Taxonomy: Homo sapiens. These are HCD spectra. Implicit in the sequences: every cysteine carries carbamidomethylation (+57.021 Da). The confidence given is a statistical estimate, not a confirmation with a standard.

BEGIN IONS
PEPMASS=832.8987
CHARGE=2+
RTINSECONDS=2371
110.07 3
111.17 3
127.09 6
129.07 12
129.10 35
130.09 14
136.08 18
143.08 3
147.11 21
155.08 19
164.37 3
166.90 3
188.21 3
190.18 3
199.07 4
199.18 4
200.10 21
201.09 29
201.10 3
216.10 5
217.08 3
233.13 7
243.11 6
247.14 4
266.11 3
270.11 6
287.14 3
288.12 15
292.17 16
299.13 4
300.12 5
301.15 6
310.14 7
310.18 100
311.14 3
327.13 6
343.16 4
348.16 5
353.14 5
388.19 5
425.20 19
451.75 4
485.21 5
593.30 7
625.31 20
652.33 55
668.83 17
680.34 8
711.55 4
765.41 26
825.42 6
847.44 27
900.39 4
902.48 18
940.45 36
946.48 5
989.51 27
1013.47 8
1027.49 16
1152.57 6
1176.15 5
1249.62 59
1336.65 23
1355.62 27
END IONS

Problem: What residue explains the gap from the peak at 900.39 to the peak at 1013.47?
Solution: The observed gap, 113.08, agrees with the residue mass of leucine or isoleucine (L/I), 113.08.

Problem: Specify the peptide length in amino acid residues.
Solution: 16 residues.

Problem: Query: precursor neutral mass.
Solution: It comes to 1663.783 Da, via (m/z − 1.00728) × 2.

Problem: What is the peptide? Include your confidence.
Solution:
1. GAAESPYSHLGGIDYK [near certain, 99%]

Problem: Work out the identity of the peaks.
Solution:
m/z 310.18: y2
m/z 1249.62: y11
m/z 652.33: y6
m/z 129.10: y1-H2O
m/z 201.09: int. AE
m/z 1355.62: b14
m/z 989.51: y9
m/z 765.41: y7
m/z 1336.65: y12
m/z 147.11: y1
m/z 200.10: b3
m/z 625.31: y11²⁺
m/z 425.20: y3
m/z 136.08: imm Y
m/z 668.83: y12²⁺
m/z 292.17: y2-H2O
m/z 288.12: int. AES
m/z 130.09: y1-NH3
m/z 129.07: b2
m/z 1013.47: b10
m/z 1152.57: y10
m/z 270.11: int. AES-H2O
m/z 485.21: int. PYSH
m/z 900.39: b9
m/z 199.07: int. ES-H2O
m/z 311.14: b4-H2O
m/z 217.08: int. ES
m/z 110.07: imm H
m/z 143.08: int. AA

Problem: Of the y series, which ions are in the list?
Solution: y1, y2, y3, y6, y7, y9, y10, y11 and y12.

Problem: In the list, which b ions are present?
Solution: b2, b3, b9, b10 and b14.

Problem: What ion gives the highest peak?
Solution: The peak at m/z 310.18 comes from y2, that is, the last 2 residues (YK), charge 1+.